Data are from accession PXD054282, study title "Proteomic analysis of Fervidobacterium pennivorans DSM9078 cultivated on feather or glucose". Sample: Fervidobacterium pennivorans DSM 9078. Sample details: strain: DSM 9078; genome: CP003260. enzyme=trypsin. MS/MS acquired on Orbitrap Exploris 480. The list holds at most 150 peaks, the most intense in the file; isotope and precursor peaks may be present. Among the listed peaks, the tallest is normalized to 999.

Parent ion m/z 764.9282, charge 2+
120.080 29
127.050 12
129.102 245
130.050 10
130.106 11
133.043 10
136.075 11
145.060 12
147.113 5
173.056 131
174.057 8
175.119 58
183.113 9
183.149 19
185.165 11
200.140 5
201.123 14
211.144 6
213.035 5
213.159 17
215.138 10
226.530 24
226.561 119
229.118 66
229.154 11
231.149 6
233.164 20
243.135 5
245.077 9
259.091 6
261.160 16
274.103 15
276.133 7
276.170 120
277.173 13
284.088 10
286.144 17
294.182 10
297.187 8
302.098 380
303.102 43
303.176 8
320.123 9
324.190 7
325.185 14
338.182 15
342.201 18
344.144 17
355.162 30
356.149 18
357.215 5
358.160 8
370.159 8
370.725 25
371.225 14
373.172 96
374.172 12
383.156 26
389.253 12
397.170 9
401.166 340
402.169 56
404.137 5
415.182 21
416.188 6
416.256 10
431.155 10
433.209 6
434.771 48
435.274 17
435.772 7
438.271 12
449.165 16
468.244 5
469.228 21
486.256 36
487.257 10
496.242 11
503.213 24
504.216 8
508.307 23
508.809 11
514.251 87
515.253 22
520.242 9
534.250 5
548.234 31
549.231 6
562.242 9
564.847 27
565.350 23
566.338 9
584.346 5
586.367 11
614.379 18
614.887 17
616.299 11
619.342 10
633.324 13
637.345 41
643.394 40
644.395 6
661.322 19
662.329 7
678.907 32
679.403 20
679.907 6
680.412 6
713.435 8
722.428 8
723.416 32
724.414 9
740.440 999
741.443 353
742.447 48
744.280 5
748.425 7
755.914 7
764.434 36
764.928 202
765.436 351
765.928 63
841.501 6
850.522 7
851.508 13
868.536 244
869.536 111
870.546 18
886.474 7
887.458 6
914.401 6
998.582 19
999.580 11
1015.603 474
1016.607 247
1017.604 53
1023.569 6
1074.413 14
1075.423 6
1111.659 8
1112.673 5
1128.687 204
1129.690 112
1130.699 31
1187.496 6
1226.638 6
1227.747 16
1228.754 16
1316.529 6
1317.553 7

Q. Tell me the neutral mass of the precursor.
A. 1527.842 Da; that is (m/z − 1.00728) times 2.

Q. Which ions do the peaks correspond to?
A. 175.119 (y1), 303.176 (y2), 586.367 (y5), 643.394 (y6), 740.440 (y7), 370.725 (y7^2+), 868.536 (y8), 434.771 (y8^2+), 1015.603 (y9), 508.307 (y9^2+), 1128.687 (y10), 564.847 (y10^2+), 1227.747 (y11), 614.379 (y11^2+), 678.907 (y12^2+), 173.056 (b2), 302.098 (b3), 401.166 (b4), 514.251 (b5), 661.322 (b6), 886.474 (b8), 723.416 (y7-NH3), 851.508 (y8-NH3), 998.582 (y9-NH3), 1111.659 (y10-NH3), 284.088 (b3-H2O), 383.156 (b4-H2O), 496.242 (b5-H2O), 145.060 (a2), 274.103 (a3), 373.172 (a4), 486.256 (a5), 633.324 (a6), 764.928 (p^2+), 185.165 (VI-CO internal), 201.123 (EV-CO internal), 213.159 (VI internal), 229.118 (EV internal), 233.164 (IF-CO internal), 245.077 (DE internal), 261.160 (IF internal), 276.170 (FK internal), 324.190 (EVI-H2O internal), 325.185 (PGGI internal), 342.201 (EVI internal), 344.144 (DEV internal), 389.253 (IFK internal), 438.271 (PGGII internal), 120.080 (imm F), 174.057 (b2 M+1), 277.173 (FK internal M+1), 303.102 (b3 M+1), 371.225 (y7^2+ M+1), 374.172 (a4 M+1), 402.169 (b4 M+1), 435.274 (y8^2+ M+1), 435.772 (y8^2+ M+2), 487.257 (a5 M+1), 508.809 (y9^2+ M+1), 515.253 (b5 M+1), 565.350 (y10^2+ M+1), 644.395 (y6 M+1), 662.329 (b6 M+1), 679.403 (y12^2+ M+1), 679.907 (y12^2+ M+2), 680.412 (y12^2+ M+3), 724.414 (y7-NH3 M+1), 741.443 (y7 M+1), 742.447 (y7 M+2), 765.436 (p^2+ M+1), 869.536 (y8 M+1), 870.546 (y8 M+2), 999.580 (y9-NH3 M+1), 1016.607 (y9 M+1), 1017.604 (y9 M+2), 1129.690 (y10 M+1), 1130.699 (y10 M+2), 1228.754 (y11 M+1)

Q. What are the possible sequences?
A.
1. GDEVIFKPGGIIQR (prob. 0.99)